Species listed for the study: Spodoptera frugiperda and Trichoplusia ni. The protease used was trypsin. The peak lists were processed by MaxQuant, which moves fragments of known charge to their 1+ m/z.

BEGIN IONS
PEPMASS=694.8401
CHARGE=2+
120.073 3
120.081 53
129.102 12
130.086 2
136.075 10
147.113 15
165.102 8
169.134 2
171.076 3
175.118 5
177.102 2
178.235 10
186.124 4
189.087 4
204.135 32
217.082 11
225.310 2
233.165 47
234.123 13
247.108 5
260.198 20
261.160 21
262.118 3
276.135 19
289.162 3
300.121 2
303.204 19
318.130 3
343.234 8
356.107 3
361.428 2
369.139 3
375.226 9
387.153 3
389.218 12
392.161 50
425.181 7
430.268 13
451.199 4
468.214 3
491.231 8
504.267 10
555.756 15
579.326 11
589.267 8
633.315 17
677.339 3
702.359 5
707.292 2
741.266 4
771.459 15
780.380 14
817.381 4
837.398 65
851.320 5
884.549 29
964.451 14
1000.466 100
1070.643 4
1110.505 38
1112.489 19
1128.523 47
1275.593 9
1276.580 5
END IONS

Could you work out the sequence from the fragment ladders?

The neutral mass calculated from the precursor m/z 694.8401 and charge 2+ is 1387.666 Da.

y ladder as read from the C-terminus, with water plus a proton (19.018) as the base:
y1 147.113: +128.095 = K
y2 260.198: +113.085 = L/I
y3 375.226: +115.028 = D
y4 504.267: +129.041 = E
y5 633.315: +129.048 = E
y6 780.380: +147.065 = F
y7 837.398: +57.018 = G
y8 1000.466: +163.068 = Y
y9 1128.523: +128.057 = Q
y10 1275.593: +147.070 = F
Whole peptide (MH+) minus the last y ion: 113.08 = L/I

b ions, from the N-terminus, starting at a proton (1.007):
b2 261.160: +260.153 = possibly F + L/I (order not shown)
b3 389.218: +128.058 = Q

Assigned peptide IFQYGFEEDLK, theoretical mass 1387.666 Da. Note that the steps do not separate L from I.

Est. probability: 0.99
Interpreted peaks: imm F (120.081), y1-H2O (129.102), y1-NH3 (130.086), imm Y (136.075), y1 (147.113), a2 (233.165), y2 (260.198), b2 (261.160), int(FQ) (276.135), y3 (375.226), b3 (389.218), y4 (504.267), y9-H2O^2 (555.756), y5 (633.315), y6 (780.380), y7 (837.398), y8 (1000.466), y9-H2O (1110.505), y9 (1128.523), y10 (1275.593)